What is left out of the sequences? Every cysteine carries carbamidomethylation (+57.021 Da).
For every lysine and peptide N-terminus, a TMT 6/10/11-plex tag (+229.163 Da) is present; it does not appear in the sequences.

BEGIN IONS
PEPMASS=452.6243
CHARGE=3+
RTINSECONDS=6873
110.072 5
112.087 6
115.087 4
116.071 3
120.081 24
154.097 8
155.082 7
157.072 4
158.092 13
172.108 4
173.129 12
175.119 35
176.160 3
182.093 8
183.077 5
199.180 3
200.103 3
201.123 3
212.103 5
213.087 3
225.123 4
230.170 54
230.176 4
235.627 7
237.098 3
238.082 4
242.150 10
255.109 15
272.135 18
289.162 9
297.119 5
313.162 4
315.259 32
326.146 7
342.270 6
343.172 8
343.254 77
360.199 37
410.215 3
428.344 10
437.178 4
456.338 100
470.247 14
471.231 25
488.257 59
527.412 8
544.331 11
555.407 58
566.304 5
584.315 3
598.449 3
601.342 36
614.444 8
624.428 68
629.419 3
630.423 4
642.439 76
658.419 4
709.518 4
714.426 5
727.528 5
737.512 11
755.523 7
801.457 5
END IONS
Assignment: ILVSLLQANR (99%)
Mods: only the fixed ones; Elemental formula: C58[13C]4H111N16[15N]O16; Explained intensity: 82%; Protein match: Annexin A13 (ANXA13, P27216); Location: 151-160; Precursor neutral mass: 1354.851 Da
What each peak is: y1 (175.119) | y2 (289.162) | y3 (360.199) | y4 (488.257) | y5 (601.342) | y6 (714.426) | y7 (801.457) | b1 (343.254) | b2 (456.338) | b3 (555.407) | b4 (642.439) | b5 (755.523) | y1-NH3 (158.092) | y2-NH3 (272.135) | y3-NH3 (343.172) | y4-H2O (470.247) | y4-NH3 (471.231) | y5-NH3 (584.315) | b4-H2O (624.428) | b5-H2O (737.512) | a1 (315.259) | a2 (428.344) | a3 (527.412) | a4 (614.444) | a5 (727.528) | internal QA-CO (172.108) | internal SL-CO (173.129) | internal QA (200.103) | internal SL (201.123) | internal LQ (242.150) | immonium R-NH3 (112.087) | intact tag (230.170)

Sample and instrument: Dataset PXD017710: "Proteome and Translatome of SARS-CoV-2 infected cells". The sample was obtained from Homo sapiens. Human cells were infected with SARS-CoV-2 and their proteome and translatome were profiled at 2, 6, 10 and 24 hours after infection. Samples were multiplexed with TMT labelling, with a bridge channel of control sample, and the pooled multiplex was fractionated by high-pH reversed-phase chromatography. Sample conditions: run type: fraction series; material: cells; fraction: 8. Enzymatic digestion was performed using trypsin. Which instrument and fragmentation? Q Exactive HF and HCD.